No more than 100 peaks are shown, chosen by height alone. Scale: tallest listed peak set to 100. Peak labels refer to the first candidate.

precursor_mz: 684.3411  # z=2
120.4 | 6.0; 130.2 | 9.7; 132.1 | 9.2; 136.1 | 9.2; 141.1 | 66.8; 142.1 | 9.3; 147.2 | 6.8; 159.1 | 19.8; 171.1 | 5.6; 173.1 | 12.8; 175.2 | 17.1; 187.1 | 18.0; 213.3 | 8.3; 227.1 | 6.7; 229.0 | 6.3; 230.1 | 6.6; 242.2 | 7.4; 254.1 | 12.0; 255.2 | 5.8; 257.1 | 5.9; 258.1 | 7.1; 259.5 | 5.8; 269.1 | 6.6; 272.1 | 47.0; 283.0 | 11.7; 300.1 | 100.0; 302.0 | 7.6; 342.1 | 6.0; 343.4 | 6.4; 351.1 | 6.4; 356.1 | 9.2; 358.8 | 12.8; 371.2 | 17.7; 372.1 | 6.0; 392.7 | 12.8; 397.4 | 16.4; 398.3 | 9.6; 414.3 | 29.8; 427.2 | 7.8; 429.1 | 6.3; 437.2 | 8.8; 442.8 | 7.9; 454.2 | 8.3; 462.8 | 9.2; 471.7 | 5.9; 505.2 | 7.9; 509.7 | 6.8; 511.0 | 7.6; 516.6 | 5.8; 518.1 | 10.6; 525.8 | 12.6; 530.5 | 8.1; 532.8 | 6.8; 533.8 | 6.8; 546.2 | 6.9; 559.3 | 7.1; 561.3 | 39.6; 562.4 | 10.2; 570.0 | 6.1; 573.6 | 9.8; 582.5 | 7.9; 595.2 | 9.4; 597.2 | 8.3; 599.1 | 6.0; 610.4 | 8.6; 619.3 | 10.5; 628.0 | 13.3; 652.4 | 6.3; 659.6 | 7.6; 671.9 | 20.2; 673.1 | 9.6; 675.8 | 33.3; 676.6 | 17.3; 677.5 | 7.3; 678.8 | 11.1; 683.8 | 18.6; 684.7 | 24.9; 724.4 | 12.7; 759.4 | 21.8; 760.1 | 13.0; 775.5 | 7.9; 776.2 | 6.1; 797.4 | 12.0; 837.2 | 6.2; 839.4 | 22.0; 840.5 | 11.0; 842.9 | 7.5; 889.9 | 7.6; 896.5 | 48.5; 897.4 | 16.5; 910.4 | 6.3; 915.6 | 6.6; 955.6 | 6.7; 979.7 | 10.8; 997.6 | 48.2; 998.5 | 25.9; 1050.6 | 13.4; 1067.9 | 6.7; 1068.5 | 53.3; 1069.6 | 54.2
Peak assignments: immonium Y (136.1), immonium W (159.1), y1 (175.2), a2 (272.1), b2 (300.1), b3 (371.2), b3 isotope (372.1), y4 (414.3), b4-H2O (454.2), y5 (561.3), y5 isotope (562.4), y11++ (628.0), parent-H2O++ (675.8), y7 (839.4), y7 isotope (840.5), y8 (896.5), y8 isotope (897.4), y9 (997.6), y9 isotope (998.5), y10-H2O (1050.6), y10 (1068.5)
Peptide matches:
* IWATGYDFPAAR (confidence 0.99)
Modified residues: none | Elemental formula: C65H90N16O17 | Cleavages seen: 8 of 11 | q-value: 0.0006 | Order not fixed by the main ion series: Y6-D7, P9-A11

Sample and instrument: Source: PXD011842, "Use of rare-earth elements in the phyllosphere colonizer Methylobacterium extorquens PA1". Taxon: Methylorubrum extorquens PA1. Sample conditions: strain: PA1; material: bacterial cells; setting: in planta (Arabidopsis thaliana phyllosphere). The sample was digested using trypsin. Tandem mass spectra were obtained on Orbitrap Fusion by means of HCD fragmentation. Fragment masses are of low resolution, good to about 0.5 m/z.